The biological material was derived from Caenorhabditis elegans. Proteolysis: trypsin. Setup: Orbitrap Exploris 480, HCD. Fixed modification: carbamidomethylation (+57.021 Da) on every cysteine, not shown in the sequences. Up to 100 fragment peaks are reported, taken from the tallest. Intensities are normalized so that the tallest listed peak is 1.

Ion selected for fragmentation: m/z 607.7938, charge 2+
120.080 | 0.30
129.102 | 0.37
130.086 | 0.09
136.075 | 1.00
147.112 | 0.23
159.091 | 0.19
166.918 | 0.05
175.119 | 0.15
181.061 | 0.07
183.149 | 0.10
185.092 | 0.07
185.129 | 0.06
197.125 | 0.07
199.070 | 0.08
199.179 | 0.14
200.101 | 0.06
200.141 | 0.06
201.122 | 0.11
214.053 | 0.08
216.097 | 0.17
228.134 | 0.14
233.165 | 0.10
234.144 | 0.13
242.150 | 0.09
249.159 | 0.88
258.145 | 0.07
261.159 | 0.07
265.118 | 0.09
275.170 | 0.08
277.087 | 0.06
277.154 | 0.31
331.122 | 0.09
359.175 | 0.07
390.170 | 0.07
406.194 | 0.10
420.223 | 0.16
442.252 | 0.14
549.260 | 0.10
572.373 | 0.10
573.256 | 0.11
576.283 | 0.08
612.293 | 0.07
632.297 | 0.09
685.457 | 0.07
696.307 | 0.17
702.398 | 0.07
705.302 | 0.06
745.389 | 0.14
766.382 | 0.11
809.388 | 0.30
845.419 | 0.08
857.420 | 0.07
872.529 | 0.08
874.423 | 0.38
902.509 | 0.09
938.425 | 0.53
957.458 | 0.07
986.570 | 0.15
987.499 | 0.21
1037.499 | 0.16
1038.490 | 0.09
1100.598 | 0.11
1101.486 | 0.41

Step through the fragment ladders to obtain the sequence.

For precursor m/z 607.7938 and charge 2+: neutral mass 1213.573 Da.

Here is the y series, read from the C-terminus and starting from water plus a proton (19.018):
y1 147.112: +128.094 = K
y2 234.144: +87.032 = S
y3 420.223: +186.079 = W
y4 549.260: +129.037 = E
y5 696.307: +147.047 = M(+15.99)
y6 809.388: +113.081 = L/I
y7 938.425: +129.037 = E
y8 1101.486: +163.061 = Y
Subtracting the last y ion from MH+: 113.09 = L/I

From the N-terminus, the b series, with one proton (1.007) as its origin:
b2 277.154: +276.147 = a gap that may be L/I + Y (this step gives no order)
b3 406.194: +129.040 = E

The peptide comes out as IYELM[Oxidation]EWSK, calculated mass 1213.569 Da. Telling L from I takes more than these masses.

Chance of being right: 99%
Peak annotations:
129.102,y1-H2O
130.086,y1-NH3
136.075,Y immonium
147.112,y1
159.091,W immonium
234.144,y2
249.159,a2
277.154,b2
390.170,int(ELM[Oxidation])
406.194,b3
420.223,y3
549.260,y4
632.297,y5-CH4SO
696.307,y5
745.389,y6-CH4SO
809.388,y6
874.423,y7-CH4SO
938.425,y7
1101.486,y8